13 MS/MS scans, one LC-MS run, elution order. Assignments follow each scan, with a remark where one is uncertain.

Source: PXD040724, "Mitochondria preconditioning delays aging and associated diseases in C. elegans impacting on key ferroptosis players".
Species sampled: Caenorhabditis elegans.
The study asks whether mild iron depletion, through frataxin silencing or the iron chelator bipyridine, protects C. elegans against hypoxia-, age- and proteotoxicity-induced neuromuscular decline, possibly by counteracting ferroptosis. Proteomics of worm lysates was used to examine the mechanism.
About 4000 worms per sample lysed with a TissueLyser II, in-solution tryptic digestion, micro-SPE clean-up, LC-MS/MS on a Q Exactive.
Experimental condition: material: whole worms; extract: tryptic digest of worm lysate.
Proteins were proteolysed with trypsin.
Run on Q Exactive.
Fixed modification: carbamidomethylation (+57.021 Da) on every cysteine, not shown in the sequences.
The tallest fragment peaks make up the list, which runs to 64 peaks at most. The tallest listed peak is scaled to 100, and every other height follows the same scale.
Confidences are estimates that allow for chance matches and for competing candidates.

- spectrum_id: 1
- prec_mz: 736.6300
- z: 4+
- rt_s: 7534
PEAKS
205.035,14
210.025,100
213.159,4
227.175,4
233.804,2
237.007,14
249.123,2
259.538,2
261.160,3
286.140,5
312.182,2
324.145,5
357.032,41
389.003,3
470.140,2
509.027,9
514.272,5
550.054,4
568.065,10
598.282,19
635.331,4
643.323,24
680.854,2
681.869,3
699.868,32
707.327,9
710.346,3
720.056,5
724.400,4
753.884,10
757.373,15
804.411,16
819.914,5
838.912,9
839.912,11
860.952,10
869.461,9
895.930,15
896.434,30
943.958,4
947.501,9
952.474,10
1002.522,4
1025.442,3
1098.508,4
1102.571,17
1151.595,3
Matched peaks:
m/z 312.182: y2
m/z 643.323: y10²⁺
m/z 699.868: y11²⁺
m/z 757.373: y12²⁺
m/z 838.912: y13²⁺
m/z 895.930: y14²⁺
m/z 952.474: y15²⁺
m/z 1151.595: y19²⁺
m/z 286.140: b3
m/z 943.958: y15-NH3²⁺
m/z 896.434: y14²⁺+i
Candidate sequences:
* GIDVQQVSLVINYDLPSNRENYIHR selected as M+1, 55%
* GIDVQQ[Deamidated]VSLVINYDLPSNRENYIHR, 15%
* GIDVQ[Deamidated]QVSLVINYDLPSNRENYIHR, 15%
Deamidation and a 13C precursor both add about 1 Da.

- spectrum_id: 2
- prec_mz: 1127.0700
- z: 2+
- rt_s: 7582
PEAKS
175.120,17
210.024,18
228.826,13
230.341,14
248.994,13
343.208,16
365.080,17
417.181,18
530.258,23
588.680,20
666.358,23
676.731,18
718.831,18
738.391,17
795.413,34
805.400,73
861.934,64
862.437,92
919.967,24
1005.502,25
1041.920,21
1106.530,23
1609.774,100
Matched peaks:
m/z 175.120: y1
m/z 343.208: y3
m/z 738.391: y6
m/z 795.413: y7
m/z 1609.774: y15
m/z 805.400: y15²⁺
m/z 861.934: y16²⁺
m/z 530.258: b5
m/z 1106.530: b11
m/z 417.181: MGLD internal
m/z 862.437: y16²⁺+i
Candidate sequences:
* IMGLDLPDGGHLTHGFFTPAR selected as M+1, 90%

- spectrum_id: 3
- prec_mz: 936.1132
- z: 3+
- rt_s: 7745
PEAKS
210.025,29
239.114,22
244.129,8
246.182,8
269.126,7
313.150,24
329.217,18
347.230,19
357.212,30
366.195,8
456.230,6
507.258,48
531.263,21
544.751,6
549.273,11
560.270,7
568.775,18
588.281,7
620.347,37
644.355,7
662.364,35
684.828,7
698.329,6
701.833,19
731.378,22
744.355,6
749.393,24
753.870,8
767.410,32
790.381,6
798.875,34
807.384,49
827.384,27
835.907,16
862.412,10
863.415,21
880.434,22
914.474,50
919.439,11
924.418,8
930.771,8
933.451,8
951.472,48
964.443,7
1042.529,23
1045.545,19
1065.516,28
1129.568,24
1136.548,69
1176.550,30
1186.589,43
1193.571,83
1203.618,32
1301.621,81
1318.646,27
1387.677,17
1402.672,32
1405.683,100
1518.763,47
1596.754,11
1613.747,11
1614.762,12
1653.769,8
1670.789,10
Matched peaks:
m/z 246.182: y2
m/z 347.230: y3
m/z 507.258: y4
m/z 620.347: y5
m/z 767.410: y6
m/z 914.474: y7
m/z 1042.529: y8
m/z 1129.568: y9
m/z 1186.589: y10
m/z 1301.621: y11
m/z 1402.672: y12
m/z 701.833: y12²⁺
m/z 1613.747: y14
m/z 807.384: y14²⁺
m/z 1670.789: y15
m/z 835.907: y15²⁺
m/z 239.114: b2
m/z 549.273: b6
m/z 662.364: b7
m/z 749.393: b8
m/z 880.434: b9
m/z 951.472: b10
m/z 1065.516: b11
m/z 1136.548: b12
m/z 568.775: b12²⁺
m/z 1193.571: b13
m/z 329.217: y3-H2O
m/z 1596.754: y14-NH3
m/z 798.875: y14-NH3²⁺
m/z 1653.769: y15-NH3
m/z 827.384: y15-NH3²⁺
m/z 919.439: y17-H2O²⁺
m/z 531.263: b6-H2O
m/z 644.355: b7-H2O
m/z 731.378: b8-H2O
m/z 366.195: b8-H2O²⁺
m/z 862.412: b9-H2O
m/z 933.451: b10-H2O
m/z 560.270: b12-NH3²⁺
m/z 1176.550: b13-NH3
m/z 588.281: b13-H2O²⁺
m/z 744.355: b16-H2O²⁺
m/z 269.126: GPN internal
m/z 313.150: PNT internal
m/z 357.212: GVLS internal
m/z 1614.762: y14+i
Candidate sequences:
* HTGPGVLSMANAGPNTN[Deamidated]GSQFFLCTVK, 99%

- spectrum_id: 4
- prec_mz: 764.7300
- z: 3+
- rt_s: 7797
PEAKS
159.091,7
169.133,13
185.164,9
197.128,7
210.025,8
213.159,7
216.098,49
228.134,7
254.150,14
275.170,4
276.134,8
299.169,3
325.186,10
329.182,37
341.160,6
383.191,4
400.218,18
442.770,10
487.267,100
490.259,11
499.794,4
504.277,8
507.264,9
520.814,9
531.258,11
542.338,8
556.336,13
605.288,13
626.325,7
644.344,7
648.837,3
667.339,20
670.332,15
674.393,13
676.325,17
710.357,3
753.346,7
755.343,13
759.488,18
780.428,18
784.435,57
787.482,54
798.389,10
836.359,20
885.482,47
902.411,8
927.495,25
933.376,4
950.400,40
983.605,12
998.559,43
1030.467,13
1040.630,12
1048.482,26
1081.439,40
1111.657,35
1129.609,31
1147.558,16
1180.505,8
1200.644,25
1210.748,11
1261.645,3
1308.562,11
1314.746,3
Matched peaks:
m/z 275.170: y3
m/z 490.259: y5
m/z 605.288: y6
m/z 676.325: y7
m/z 836.359: y8
m/z 950.400: y9
m/z 1081.439: y10
m/z 1180.505: y11
m/z 1308.562: y13
m/z 674.393: b6
m/z 787.482: b7
m/z 442.770: b8²⁺
m/z 983.605: b9
m/z 1040.630: b10
m/z 520.814: b10²⁺
m/z 1111.657: b11
m/z 556.336: b11²⁺
m/z 933.376: y9-NH3
m/z 487.267: b4-NH3
m/z 759.488: a7
m/z 228.134: VGA internal
m/z 254.150: PVG internal
m/z 325.186: PVGA internal
Candidate sequences:
* FRISLGLPVGAVMNCADNTGAK selected as M+1, 99%

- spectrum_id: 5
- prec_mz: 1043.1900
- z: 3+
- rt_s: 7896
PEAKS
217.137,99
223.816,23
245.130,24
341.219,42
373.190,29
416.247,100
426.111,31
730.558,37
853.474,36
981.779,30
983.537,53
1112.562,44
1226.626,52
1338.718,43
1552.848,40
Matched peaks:
m/z 416.247: y4
m/z 983.537: y9
m/z 1338.718: y12
m/z 1552.848: y14
m/z 245.130: b2
m/z 373.190: b3
m/z 217.137: a2
m/z 341.219: ILN internal
Candidate sequences:
* MIQSGN[Deamidated]GDVTITNDGATILNQMSVIHPTAK, 30%
* MIQSGNGDVTITNDGATILNQMSVIHPTAK selected as M+1, 25%
* MIQSGNGDVTITN[Deamidated]DGATILNQMSVIHPTAK, 5%
Deamidation and a 13C precursor both add about 1 Da.

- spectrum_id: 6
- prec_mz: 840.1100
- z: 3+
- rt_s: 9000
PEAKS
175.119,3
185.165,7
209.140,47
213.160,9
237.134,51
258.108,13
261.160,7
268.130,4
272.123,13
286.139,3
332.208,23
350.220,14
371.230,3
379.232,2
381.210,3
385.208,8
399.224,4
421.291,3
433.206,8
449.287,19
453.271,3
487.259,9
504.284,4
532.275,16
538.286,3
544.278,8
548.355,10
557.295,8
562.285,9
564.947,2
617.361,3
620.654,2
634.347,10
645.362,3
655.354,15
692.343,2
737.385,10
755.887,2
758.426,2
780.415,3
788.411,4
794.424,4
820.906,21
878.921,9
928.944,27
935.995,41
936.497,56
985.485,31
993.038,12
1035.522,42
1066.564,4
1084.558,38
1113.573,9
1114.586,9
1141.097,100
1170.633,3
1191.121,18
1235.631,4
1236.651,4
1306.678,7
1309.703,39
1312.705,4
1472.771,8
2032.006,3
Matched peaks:
m/z 175.119: y1
m/z 820.906: y15²⁺
m/z 928.944: y17²⁺
m/z 985.485: y18²⁺
m/z 1084.558: y20²⁺
m/z 1141.097: y21²⁺
m/z 237.134: b2
m/z 350.220: b3
m/z 449.287: b4
m/z 548.355: b5
m/z 332.208: b3-H2O
m/z 209.140: a2
m/z 421.291: a4
m/z 185.165: VL-CO internal
m/z 213.160: VL internal
m/z 272.123: AEA internal
m/z 385.208: AEAL internal
Candidate sequences:
* HVLVVLTDMSSYAEALREVSAAR selected as M+1, 90%

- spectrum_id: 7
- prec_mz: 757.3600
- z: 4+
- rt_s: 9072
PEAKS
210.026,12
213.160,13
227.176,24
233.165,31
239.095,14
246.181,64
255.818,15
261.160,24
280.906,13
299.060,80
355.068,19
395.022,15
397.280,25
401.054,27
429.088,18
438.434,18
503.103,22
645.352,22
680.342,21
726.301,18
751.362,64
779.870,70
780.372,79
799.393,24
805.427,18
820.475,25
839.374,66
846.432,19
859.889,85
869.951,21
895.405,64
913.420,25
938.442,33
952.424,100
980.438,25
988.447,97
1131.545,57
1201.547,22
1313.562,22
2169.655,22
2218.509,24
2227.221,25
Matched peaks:
m/z 246.181: y2
m/z 1131.545: y9
m/z 751.362: y12²⁺
m/z 779.870: y13²⁺
m/z 859.889: y14²⁺
m/z 895.405: y15²⁺
m/z 952.424: y16²⁺
m/z 261.160: b2
m/z 839.374: b8
m/z 938.442: b9
m/z 233.165: a2
m/z 213.160: VL internal
m/z 780.372: y13²⁺+i
Candidate sequences:
* IFADFGGMVLANACGPCIGQWDRQDVK selected as M+1, 80%
* IFADFGGMVLAN[Deamidated]ACGPCIGQWDRQDVK, 5%
Deamidation and a 13C precursor both add about 1 Da.

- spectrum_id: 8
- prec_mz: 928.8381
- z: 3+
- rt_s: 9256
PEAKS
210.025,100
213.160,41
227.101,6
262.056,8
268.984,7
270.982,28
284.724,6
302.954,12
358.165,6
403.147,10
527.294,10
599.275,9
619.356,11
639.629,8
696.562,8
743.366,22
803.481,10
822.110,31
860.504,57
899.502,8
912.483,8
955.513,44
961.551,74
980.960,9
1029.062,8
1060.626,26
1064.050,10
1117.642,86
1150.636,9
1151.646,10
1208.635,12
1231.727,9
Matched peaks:
m/z 619.356: y5
m/z 803.481: y7
m/z 860.504: y8
m/z 961.551: y9
m/z 1060.626: y10
m/z 1117.642: y11
m/z 213.160: b2
m/z 955.513: b10
m/z 1151.646: b12
m/z 403.147: TADD internal
Candidate sequences:
* IVIGSDKAGNPVTADDIGVTGALTVLMR selected as M+1, 90%

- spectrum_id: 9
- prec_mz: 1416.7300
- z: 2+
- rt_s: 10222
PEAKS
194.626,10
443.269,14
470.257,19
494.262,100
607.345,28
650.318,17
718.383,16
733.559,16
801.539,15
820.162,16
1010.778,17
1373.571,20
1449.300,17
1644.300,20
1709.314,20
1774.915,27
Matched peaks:
m/z 494.262: y4
m/z 607.345: y5
m/z 1774.915: y17
m/z 470.257: b5
Candidate sequences:
* ADLGIICGSGLGPIGDTVQDATILPYSK selected as M+1, 60%

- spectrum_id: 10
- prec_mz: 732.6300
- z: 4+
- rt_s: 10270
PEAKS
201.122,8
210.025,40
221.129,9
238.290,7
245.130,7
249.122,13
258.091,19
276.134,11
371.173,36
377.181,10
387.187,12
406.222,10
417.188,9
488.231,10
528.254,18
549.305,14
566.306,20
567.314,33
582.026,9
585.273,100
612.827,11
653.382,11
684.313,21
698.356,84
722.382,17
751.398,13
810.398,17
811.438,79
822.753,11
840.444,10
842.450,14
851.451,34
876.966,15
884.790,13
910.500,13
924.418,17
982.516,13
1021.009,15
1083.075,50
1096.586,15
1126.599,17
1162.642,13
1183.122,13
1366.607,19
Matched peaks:
m/z 528.254: y4
m/z 585.273: y5
m/z 698.356: y6
m/z 811.438: y7
m/z 406.222: y7²⁺
m/z 910.500: y8
m/z 1096.586: y9
m/z 276.134: b3
m/z 377.181: b4
m/z 851.451: b17²⁺
m/z 201.122: IS internal
m/z 221.129: FT-CO internal
m/z 245.130: MI internal
m/z 249.122: FT internal
m/z 387.187: GEIS internal
Candidate sequences:
* GAFTGEISPAMIKDLGLEWVILGHSER selected as M+1, 90%

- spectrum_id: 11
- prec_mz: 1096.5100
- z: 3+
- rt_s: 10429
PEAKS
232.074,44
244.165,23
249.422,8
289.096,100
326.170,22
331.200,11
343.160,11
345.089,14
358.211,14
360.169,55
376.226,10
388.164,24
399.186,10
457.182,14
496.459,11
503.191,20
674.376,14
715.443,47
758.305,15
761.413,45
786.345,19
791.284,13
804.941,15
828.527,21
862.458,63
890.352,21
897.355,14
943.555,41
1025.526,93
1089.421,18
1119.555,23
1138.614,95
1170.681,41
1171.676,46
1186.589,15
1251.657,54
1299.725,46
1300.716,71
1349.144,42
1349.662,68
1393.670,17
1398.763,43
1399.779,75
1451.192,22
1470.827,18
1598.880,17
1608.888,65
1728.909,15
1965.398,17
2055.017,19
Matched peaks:
m/z 244.165: y2
m/z 674.376: y7
m/z 761.413: y8
m/z 862.458: y9
m/z 1025.526: y10
m/z 1138.614: y11
m/z 1398.763: y13
m/z 1608.888: y15
m/z 804.941: y15²⁺
m/z 2055.017: y19
m/z 1186.589: y21²⁺
m/z 1349.144: y24²⁺
m/z 232.074: b2
m/z 289.096: b3
m/z 388.164: b4
m/z 503.191: b5
m/z 786.345: b8
m/z 360.169: a4
m/z 326.170: PVE internal
m/z 343.160: AGVD internal
m/z 358.211: PLF internal
m/z 399.186: VDSP internal
Candidate sequences:
* CAGVDSPVEWMDSEDPLFILYTSGSTGKPK selected as M+1, 99%

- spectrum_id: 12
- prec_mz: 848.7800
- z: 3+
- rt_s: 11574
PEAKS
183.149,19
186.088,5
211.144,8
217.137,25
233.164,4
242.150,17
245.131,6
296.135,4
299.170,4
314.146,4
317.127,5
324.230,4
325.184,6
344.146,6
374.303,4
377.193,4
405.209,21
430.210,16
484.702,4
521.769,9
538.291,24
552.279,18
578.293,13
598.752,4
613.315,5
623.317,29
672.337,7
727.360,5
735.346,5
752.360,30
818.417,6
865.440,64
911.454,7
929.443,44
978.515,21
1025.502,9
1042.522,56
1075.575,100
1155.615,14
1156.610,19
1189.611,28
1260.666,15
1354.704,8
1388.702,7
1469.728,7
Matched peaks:
m/z 405.209: y4
m/z 552.279: y5
m/z 623.317: y6
m/z 752.360: y7
m/z 865.440: y8
m/z 978.515: y9
m/z 1075.575: y10
m/z 538.291: y10²⁺
m/z 1189.611: y11
m/z 1260.666: y12
m/z 1388.702: y13
m/z 245.131: b2
m/z 430.210: b4
m/z 672.337: b6
m/z 929.443: b8
m/z 1042.522: b9
m/z 1155.615: b10
m/z 1354.704: b12
m/z 1025.502: b9-NH3
m/z 217.137: a2
m/z 183.149: PI-CO internal
m/z 186.088: GQ internal
m/z 211.144: PI internal
m/z 242.150: QL internal
m/z 299.170: GQL internal
m/z 314.146: QAN internal
m/z 317.127: MGQ internal
m/z 324.230: PIL internal
m/z 325.184: NPI internal
m/z 1156.610: b10+i
Candidate sequences:
* IMGQLEEQLLQANPILEAFGNSK selected as M+1, 99%

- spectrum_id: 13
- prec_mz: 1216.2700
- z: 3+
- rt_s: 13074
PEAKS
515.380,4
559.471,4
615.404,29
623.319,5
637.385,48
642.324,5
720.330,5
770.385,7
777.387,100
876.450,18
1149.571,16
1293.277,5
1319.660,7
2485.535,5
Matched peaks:
m/z 623.319: y6
m/z 777.387: y8
m/z 876.450: y9
m/z 1149.571: y11
m/z 1319.660: y13
m/z 642.324: b6
m/z 770.385: b7
Candidate sequences:
* AQSLNQQPDFFYAMQLLETTGICIVPGSGFGQK selected as M+1, 55%